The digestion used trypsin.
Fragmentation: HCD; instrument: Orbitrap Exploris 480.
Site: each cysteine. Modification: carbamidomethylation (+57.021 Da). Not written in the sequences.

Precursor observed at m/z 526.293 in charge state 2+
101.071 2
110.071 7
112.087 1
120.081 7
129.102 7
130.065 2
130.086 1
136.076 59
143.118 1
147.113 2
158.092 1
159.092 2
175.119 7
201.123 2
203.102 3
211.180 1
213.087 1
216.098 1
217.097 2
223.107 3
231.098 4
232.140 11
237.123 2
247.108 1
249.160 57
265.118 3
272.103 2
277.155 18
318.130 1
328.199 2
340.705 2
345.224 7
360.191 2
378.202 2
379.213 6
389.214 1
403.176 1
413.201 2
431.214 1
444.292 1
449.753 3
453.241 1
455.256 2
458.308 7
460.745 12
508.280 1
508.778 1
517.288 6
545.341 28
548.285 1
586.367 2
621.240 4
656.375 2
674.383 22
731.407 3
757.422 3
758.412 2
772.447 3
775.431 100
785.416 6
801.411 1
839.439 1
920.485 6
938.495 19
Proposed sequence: LYTESLIGR (very high)
Formula: C47H78N12O15 | Theoretical neutral mass: 1050.5710 Da | Share of listed intensity explained: 83% | Cleavages seen: 8 of 8 | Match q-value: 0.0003 | Source protein: Multifunctional 2-oxoglutarate metabolism enzyme (kgd, A0AA37FC62) | Protein positions: 809-817 | Protein's organism: Streptomyces albidoflavus | Measured neutral mass: 1050.571 Da
Annotation:
  775.43 y(7)
  136.08 Y immonium
  249.16 a(2)
  545.34 y(5)
  674.38 y(6)
  938.50 y(8)
  277.16 b(2)
  460.75 y(8)-18^2
  232.14 y(2)
  345.22 y(3)
  175.12 y(1)
  458.31 y(4)
  379.21 y(7)-18^2
  517.29 parent-18^2
  920.49 y(8)-18
  231.10 internal-TE
  757.42 y(7)-18
  265.12 internal-YT
  203.10 internal-TE-28
  378.20 b(3)
  201.12 internal-SL
  360.19 b(3)-18
  237.12 internal-YT-28
  328.20 y(3)-17
  656.38 y(6)-18
  213.09 internal-TE-18
  247.11 internal-YT-18
  318.13 internal-TES
  158.09 y(1)-17
  112.09 R-17 immonium
  431.21 internal-TESL